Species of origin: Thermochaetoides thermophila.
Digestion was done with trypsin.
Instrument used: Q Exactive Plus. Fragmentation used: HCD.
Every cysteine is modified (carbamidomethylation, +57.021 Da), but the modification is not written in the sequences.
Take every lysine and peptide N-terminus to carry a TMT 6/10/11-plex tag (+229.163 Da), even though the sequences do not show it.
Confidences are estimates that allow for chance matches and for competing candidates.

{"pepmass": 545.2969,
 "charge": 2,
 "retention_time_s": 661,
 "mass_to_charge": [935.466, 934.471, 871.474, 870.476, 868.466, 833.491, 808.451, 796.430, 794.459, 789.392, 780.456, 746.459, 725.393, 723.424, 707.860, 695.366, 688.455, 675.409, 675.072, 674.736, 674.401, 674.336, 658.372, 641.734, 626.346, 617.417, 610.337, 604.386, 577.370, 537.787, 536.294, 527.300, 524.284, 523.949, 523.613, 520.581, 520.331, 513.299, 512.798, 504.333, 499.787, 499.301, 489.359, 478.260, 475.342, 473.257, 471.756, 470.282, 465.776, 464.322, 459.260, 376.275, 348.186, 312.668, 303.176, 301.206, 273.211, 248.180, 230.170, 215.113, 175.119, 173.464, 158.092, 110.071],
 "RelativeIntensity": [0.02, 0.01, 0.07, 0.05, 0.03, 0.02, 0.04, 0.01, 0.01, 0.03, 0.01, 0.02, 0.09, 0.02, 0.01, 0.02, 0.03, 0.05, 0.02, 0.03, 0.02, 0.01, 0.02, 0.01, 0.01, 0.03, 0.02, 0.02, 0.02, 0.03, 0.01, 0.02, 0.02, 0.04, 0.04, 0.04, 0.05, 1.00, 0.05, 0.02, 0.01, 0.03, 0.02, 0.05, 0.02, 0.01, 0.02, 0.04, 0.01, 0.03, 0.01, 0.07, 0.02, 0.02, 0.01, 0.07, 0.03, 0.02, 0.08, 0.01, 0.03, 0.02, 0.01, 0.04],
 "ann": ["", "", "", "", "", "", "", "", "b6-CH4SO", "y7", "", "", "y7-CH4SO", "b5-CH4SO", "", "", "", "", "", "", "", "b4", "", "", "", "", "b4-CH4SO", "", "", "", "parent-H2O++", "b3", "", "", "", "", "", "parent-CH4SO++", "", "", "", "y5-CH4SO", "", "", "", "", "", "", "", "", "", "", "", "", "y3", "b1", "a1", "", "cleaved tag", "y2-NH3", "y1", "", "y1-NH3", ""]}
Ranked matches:
- APEM[+15.9949]LAGR | fairly high
Intensity explained: 53%
Backbone bonds with an ion: 5 of 7
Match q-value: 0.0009
Protein match: Putative bifunctional purine biosynthesis protein (CTHT_0057880, G0SCN7)
Position in protein: 57-64
Measured neutral mass: 1088.579 Da
Residues the ladder does not order: P2-E3, A6-G7
Probable co-eluting peptide: EHQALHALQK (3+, m/z 544.99): y1 376.28, y2 504.33, y3 617.42, y4 688.46, b4 695.37, b5 808.45